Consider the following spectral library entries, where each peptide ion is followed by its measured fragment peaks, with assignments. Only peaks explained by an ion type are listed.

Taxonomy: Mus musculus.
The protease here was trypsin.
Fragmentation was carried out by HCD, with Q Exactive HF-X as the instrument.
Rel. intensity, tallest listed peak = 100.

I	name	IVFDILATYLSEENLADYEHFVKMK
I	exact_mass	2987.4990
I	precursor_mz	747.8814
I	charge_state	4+
mass/charge        Relative intensity Annotation
213.160            51                 b2
228.134            18                 int. NL
263.103            19                 int. FD
278.153            29                 y2
342.203            11                 int. DIL
362.171            13                 int. VFD
376.187            30                 int. FDI
406.249            30                 y3
413.239            7                  int. DILA
475.257            30                 b4
489.271            19                 int. FDIL
505.317            21                 y4
588.337            45                 b5
634.305            20                 y10++
652.390            15                 y5
690.848            12                 y11++
789.445            27                 y6
812.397            27                 y13++
855.493            31                 b8-H2O
876.915            23                 y14++
920.433            100                y15++
976.974            34                 y16++
1018.559           11                 b9-H2O
1058.510           17                 y17++
1081.550           30                 y8
1144.549           16                 y19++
1196.573           37                 y9
1267.612           57                 y10
1380.687           15                 y11
1494.773           12                 b13
1839.845           6                  y15
END
Posterior probability: 99%